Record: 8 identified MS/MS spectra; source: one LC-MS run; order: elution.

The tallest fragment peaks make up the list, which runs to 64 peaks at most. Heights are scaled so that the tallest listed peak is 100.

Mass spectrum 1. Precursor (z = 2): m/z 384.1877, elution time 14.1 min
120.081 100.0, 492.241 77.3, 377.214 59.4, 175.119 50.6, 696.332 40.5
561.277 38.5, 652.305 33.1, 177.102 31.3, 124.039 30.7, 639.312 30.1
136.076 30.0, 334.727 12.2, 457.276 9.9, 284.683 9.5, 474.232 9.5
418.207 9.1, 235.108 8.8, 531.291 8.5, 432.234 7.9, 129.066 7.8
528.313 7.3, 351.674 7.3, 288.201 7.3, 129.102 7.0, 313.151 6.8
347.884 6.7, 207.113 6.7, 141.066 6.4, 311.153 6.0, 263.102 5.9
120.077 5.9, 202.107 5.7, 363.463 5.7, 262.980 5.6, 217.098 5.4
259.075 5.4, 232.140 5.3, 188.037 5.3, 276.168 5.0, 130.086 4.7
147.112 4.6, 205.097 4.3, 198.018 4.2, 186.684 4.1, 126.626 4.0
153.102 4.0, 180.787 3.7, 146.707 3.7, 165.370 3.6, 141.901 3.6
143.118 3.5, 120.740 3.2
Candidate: AGFDTTR (0.99)
Theoretical neutral mass: 766.3610 Da; Backbone bonds with an ion: 6 of 6; Protein match: Polyamine aminopropyltransferase (speE, A0A2K8U6U7); Observed mass: 766.361 Da
Fragment annotation:
mz,ion
175.119,y(1)
276.168,y(2)
377.214,y(3)
492.241,y(4)
639.312,y(5)
696.332,y(6)
129.066,b(2)
474.232,y(4)-H2O
311.153,y(5)-H2O 2+
177.102,internal-GF-CO
205.097,internal-GF
235.108,internal-FD-CO
263.102,internal-FD
120.081,F immonium

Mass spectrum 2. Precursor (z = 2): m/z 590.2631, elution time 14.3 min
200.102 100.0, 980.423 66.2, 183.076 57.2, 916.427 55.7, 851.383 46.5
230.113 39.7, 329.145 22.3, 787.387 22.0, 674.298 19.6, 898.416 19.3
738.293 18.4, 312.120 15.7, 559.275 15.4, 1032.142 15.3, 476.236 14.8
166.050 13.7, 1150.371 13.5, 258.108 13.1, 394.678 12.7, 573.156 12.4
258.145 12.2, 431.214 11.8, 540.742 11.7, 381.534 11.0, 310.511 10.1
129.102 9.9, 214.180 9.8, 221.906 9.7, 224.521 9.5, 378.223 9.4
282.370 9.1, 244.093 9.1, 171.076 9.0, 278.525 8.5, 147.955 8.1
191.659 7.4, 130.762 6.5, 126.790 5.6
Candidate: AQELDM[Oxidation]AEEK (0.90)
Theoretical neutral mass: 1178.5125 Da; Backbone bonds with an ion: 4 of 9; Protein match: Thioredoxin (THSYN_06650, A0A2K8U5I8); Observed mass: 1178.512 Da
Fragment annotation:
mz,ion
476.236,y(4)
738.293,y(6)
851.383,y(7)
980.423,y(8)
200.102,b(2)
329.145,b(3)
129.102,y(1)-H2O
258.145,y(2)-H2O
559.275,y(5)-CH4SO
674.298,y(6)-CH4SO
787.387,y(7)-CH4SO
916.427,y(8)-CH4SO
183.076,b(2)-NH3
312.120,b(3)-NH3
230.113,internal-QE-CO
258.108,internal-QE

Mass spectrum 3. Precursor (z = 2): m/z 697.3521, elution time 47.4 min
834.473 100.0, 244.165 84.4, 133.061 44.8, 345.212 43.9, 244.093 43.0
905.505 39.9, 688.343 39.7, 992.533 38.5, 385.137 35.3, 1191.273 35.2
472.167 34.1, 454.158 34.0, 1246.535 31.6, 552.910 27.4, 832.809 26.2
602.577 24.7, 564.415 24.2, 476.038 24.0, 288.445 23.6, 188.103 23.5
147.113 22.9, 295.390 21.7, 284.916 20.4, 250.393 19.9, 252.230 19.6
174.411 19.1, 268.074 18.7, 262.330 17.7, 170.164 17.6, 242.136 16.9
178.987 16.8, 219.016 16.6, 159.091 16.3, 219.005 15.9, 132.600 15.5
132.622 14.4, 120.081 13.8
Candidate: QSADSAAAFSITPK (0.90)
Theoretical neutral mass: 1392.6885 Da; Backbone bonds with an ion: 6 of 13; Protein match: Phosphate acetyltransferase (THSYN_29635, A0A2K8UHN8); Observed mass: 1392.690 Da
Fragment annotation:
mz,ion
147.113,y(1)
244.165,y(2)
345.212,y(3)
834.473,y(8)
905.505,y(9)
992.533,y(10)
385.137,b(4)-NH3
472.167,b(5)-NH3
188.103,a(2)
688.343,parent-H2O 2+
120.081,F immonium

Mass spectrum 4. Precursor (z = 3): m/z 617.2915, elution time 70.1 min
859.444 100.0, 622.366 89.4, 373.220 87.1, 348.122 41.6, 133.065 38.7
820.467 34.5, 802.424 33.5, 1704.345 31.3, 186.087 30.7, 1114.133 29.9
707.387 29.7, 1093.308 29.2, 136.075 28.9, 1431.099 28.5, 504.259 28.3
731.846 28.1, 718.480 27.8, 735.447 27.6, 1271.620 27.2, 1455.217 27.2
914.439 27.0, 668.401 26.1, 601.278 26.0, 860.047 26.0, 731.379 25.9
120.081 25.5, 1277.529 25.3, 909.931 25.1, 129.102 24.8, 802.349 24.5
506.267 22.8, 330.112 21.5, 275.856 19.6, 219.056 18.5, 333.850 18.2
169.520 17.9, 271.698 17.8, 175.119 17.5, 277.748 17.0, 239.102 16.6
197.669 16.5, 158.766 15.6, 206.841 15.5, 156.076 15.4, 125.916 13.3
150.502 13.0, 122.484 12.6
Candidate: MSEMVDGQLGALNMPTR (0.90)
Theoretical neutral mass: 1848.8532 Da; Backbone bonds with an ion: 7 of 16; Protein match: Poly(3-hydroxyalkanoate) polymerase subunit PhaE (THSYN_06905, A0A2K8UGH2); Observed mass: 1848.853 Da
Fragment annotation:
mz,ion
175.119,y(1)
373.220,y(3)
504.259,y(4)
731.379,y(6)
802.424,y(7)
859.444,y(8)
348.122,b(3)
601.278,y(5)-NH3
330.112,b(3)-H2O

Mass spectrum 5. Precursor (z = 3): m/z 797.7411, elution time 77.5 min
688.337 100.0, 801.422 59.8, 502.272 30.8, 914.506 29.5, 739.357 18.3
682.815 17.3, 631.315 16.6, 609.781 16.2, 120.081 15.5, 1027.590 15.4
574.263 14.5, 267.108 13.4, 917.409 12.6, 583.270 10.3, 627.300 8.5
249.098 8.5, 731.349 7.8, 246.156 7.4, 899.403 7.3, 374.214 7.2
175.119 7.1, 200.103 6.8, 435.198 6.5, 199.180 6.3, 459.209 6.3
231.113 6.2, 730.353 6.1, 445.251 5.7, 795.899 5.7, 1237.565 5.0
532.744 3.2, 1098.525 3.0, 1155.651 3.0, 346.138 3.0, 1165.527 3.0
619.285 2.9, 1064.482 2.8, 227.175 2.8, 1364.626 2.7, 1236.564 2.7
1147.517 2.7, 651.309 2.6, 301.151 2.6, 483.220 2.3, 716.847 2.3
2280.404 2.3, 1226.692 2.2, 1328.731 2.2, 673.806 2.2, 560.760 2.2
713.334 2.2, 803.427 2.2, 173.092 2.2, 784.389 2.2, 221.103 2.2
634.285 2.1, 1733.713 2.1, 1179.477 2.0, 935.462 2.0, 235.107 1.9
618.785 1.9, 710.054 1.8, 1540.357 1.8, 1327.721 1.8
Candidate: EHPAPAGAADFTAQLILGEGAQAR (0.99)
Theoretical neutral mass: 2390.1979 Da; Backbone bonds with an ion: 17 of 23; Protein match: Uncharacterized protein (THSYN_02140, A0A2K8UHM6); Observed mass: 2390.201 Da
Fragment annotation:
mz,ion
175.119,y(1)
246.156,y(2)
374.214,y(3)
445.251,y(4)
502.272,y(5)
631.315,y(6)
688.337,y(7)
801.422,y(8)
914.506,y(9)
1027.590,y(10)
1155.651,y(11)
1226.692,y(12)
1327.721,y(13)
267.108,b(2)
435.198,b(4)
731.349,b(8)
917.409,b(10)
459.209,b(10) 2+
1064.482,b(11)
532.744,b(11) 2+
1165.527,b(12)
583.270,b(12) 2+
1236.564,b(13)
618.785,b(13) 2+
1364.626,b(14)
682.815,b(14) 2+
739.357,b(15) 2+
795.899,b(16) 2+
249.098,b(2)-H2O
713.334,b(8)-H2O
899.403,b(10)-H2O
1147.517,b(12)-H2O
574.263,b(12)-H2O 2+
609.781,b(13)-H2O 2+
673.806,b(14)-H2O 2+
730.353,b(15)-H2O 2+
173.092,internal-TA
199.180,internal-LI-CO
200.103,internal-AQ
227.175,internal-LI
301.151,internal-TAQ
483.220,internal-PAGAAD
120.081,F immonium
1328.731,y(13) iso1

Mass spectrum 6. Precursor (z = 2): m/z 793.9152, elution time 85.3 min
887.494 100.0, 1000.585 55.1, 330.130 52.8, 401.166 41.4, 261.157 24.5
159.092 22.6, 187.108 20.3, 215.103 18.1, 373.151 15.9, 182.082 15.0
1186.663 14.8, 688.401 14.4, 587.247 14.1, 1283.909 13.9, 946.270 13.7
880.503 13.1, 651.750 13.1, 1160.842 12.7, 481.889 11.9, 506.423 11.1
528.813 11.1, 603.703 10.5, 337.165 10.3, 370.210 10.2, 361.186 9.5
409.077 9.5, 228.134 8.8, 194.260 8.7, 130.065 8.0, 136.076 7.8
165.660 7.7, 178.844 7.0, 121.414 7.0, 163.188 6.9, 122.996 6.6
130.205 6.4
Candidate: DVDAWLGAANITVNK (0.99)
Theoretical neutral mass: 1585.8100 Da; Backbone bonds with an ion: 7 of 14; Protein match: Serine hydroxymethyltransferase (glyA, A0A2K8UBH2); Observed mass: 1585.816 Da
Fragment annotation:
mz,ion
261.157,y(2)
688.401,y(6)
887.494,y(9)
1000.585,y(10)
1186.663,y(11)
215.103,b(2)
330.130,b(3)
401.166,b(4)
587.247,b(5)
187.108,a(2)
228.134,internal-NI
370.210,internal-AANI
373.151,internal-DAW
159.092,W immonium

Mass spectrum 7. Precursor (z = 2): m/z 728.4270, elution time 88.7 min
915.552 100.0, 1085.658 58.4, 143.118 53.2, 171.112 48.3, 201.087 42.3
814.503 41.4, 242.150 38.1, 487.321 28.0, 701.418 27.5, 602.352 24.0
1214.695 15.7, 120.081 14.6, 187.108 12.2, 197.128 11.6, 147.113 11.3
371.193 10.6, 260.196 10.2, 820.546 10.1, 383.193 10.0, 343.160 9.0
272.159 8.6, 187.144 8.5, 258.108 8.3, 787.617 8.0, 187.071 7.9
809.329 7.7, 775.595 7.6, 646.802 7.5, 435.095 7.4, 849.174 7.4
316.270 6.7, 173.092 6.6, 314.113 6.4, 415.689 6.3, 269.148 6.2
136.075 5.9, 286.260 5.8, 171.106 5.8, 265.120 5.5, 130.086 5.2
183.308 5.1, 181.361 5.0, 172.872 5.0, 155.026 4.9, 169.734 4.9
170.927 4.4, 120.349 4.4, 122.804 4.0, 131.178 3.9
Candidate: GLAEGLTIVDQVIK (0.99)
Theoretical neutral mass: 1454.8344 Da; Backbone bonds with an ion: 10 of 13; Protein match: Ammonium transporter (THSYN_00360, A0A2K8U1W6); Observed mass: 1454.839 Da
Fragment annotation:
mz,ion
147.113,y(1)
260.196,y(2)
487.321,y(4)
602.352,y(5)
701.418,y(6)
814.503,y(7)
915.552,y(8)
1085.658,y(10)
1214.695,y(11)
171.112,b(2)
242.150,b(3)
371.193,b(4)
130.086,y(1)-NH3
143.118,a(2)
173.092,internal-AE-CO
187.071,internal-EG
201.087,internal-AE
258.108,internal-AEG
272.159,internal-GLT
343.160,internal-VDQ

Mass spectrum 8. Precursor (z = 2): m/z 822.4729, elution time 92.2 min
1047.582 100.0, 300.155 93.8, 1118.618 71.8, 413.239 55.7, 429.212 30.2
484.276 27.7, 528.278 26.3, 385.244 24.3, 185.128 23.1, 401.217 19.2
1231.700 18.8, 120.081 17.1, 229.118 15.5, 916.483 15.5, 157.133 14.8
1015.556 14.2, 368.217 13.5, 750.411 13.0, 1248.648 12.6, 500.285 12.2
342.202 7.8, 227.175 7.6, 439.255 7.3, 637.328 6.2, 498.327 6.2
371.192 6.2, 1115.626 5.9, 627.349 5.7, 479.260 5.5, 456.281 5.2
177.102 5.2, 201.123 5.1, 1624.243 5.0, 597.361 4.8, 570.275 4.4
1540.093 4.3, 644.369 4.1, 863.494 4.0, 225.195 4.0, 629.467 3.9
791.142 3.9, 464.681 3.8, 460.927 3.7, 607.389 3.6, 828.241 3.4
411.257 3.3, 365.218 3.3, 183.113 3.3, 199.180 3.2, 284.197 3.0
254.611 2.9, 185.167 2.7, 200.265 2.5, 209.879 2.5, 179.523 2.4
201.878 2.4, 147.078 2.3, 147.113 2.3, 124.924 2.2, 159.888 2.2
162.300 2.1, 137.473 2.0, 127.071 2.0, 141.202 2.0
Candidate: ALDLIAPSILSANFAK (0.99)
Theoretical neutral mass: 1642.9294 Da; Backbone bonds with an ion: 11 of 15; Protein match: Ribulose-phosphate 3-epimerase (rpe, A0A2K8UCW4); Observed mass: 1642.931 Da
Fragment annotation:
mz,ion
147.113,y(1)
365.218,y(3)
479.260,y(4)
637.328,y(6)
750.411,y(7)
863.494,y(8)
1047.582,y(10)
1118.618,y(11)
1231.700,y(12)
185.128,b(2)
300.155,b(3)
413.239,b(4)
597.361,b(6)
201.123,y(2)-NH3
157.133,a(2)
385.244,a(4)
199.180,internal-LI-CO
227.175,internal-LI
229.118,internal-LD
342.202,internal-LDL
411.257,internal-PSIL
120.081,F immonium

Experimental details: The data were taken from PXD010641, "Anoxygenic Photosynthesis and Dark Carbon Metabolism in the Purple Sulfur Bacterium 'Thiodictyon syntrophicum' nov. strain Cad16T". Sample from Candidatus Thiodictyon syntrophicum str. Cad16. Sample details: strain: Cad16T; genome: GCA_002813775.1; material: cells from in situ dialysis bag culture; medium: autotrophic Pfennig's medium II; setting: Lake Cadagno chemocline, in situ. Protein cleavage by trypsin. Mass spectrometer: Q Exactive. Fragmentation method: HCD.